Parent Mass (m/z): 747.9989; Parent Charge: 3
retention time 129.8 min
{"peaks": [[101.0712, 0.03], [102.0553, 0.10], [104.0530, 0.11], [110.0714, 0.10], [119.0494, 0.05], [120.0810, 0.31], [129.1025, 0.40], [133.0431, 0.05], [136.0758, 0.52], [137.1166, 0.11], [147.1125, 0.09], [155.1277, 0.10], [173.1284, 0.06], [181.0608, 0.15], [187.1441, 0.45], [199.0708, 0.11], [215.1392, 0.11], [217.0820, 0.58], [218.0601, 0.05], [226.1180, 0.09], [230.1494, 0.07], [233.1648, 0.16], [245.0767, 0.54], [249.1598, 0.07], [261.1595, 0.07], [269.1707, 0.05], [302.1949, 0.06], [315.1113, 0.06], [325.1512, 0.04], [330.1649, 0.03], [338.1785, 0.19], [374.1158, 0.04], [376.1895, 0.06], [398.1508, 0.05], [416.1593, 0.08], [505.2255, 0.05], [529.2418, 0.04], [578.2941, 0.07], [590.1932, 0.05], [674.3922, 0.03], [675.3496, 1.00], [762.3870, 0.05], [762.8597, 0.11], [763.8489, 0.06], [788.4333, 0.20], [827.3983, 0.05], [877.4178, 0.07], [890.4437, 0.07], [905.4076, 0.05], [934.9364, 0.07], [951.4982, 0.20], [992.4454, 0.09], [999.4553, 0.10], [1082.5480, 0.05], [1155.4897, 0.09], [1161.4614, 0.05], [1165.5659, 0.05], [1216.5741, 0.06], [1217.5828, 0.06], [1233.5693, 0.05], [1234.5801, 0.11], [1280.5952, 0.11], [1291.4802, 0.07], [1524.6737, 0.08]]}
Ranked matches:
* DEEDTKPQGC[+57.0215]MYLPGC[+57.0215]TIK	very high, 99%
Modified residues: carbamidomethylation on C10 and carbamidomethylation on C16 | Molecular formula: C93H148N24O34S3 | Explained intensity: 69% | Backbone bonds with an ion: 11 of 18 | From protein: Rho GTPase-activating protein 25 (ARHGAP25, P42331) | Protein positions: 80-98 | Order not fixed by the main ion series: D1-E2, P7-C10, G15-I18
Matched peaks:
m/z 101.07: Imm-Q
m/z 102.06: Imm-E
m/z 104.05: Imm-M
m/z 129.10: y1-H2O
m/z 133.04: Imm-C(cam)
m/z 136.08: Imm-Y
m/z 147.11: y1
m/z 187.14: internal TI-CO
m/z 215.14: internal TI
m/z 217.08: a2
m/z 218.06: internal GC[+57.0215]
m/z 226.12: internal PQ
m/z 230.15: internal TK
m/z 245.08: b2
m/z 315.11: internal PGC[+57.0215]
m/z 338.18: y6^2
m/z 374.12: b3
m/z 416.16: internal PGC[+57.0215]T
m/z 529.24: internal PGC[+57.0215]TI
m/z 578.29: y5
m/z 590.19: b5
m/z 675.35: y6
m/z 762.86: y13^2
m/z 788.43: y7
m/z 877.42: y15^2
m/z 934.94: y16^2
m/z 951.50: y8
m/z 999.46: y17^2
m/z 1082.55: y9
m/z 1291.48: b11
m/z 1524.67: y13

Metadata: Sampled organism(s): Homo sapiens. Conditions of this sample: material: formalin-fixed paraffin-embedded tumor tissue; clinical group: diffuse large B-cell lymphoma; mixed: patient tumor and super-SILAC cell line standard; extract: tryptic peptides, strong anion exchange fractionation. Proteolytic enzyme: trypsin. The spectra were recorded with HCD fragmentation.